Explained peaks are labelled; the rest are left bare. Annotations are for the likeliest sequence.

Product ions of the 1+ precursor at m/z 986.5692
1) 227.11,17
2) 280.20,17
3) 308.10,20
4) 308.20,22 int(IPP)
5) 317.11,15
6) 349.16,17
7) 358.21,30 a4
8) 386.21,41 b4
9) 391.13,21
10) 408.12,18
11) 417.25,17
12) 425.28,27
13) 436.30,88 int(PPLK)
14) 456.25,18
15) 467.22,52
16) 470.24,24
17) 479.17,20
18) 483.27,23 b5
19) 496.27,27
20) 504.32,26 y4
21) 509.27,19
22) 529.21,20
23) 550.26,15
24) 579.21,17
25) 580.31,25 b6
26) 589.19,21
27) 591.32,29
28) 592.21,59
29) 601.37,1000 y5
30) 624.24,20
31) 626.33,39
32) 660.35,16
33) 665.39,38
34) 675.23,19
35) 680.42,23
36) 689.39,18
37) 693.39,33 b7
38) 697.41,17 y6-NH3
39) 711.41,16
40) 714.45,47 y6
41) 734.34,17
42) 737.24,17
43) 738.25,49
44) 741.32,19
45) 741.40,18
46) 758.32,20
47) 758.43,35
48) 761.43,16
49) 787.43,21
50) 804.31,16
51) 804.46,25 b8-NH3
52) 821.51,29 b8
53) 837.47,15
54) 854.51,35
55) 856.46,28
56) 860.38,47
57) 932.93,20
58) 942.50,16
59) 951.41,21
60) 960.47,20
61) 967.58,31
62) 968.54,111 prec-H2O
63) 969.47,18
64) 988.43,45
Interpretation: SANIPPLKF (99%)
Monoisotopic mass: 985.5597 Da
Precursor error: +2.3 ppm
Share of listed intensity explained: 56%
Bond coverage: 6 of 8
Source protein: Clustered mitochondria protein homolog (CLUH, O75153)
Position in protein: 1217-1225
Protein's organism: Homo sapiens

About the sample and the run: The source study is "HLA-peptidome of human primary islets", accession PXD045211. Taxonomy: Homo sapiens. Recorded for this sample: material: pancreatic islets; clinical group: non-diabetic donor; treatment: none (untreated); extract: HLA class I-bound peptides (W6/32 immunoprecipitation). The experiment did not involve protease digestion of the sample. Instrument | timsTOF SCP.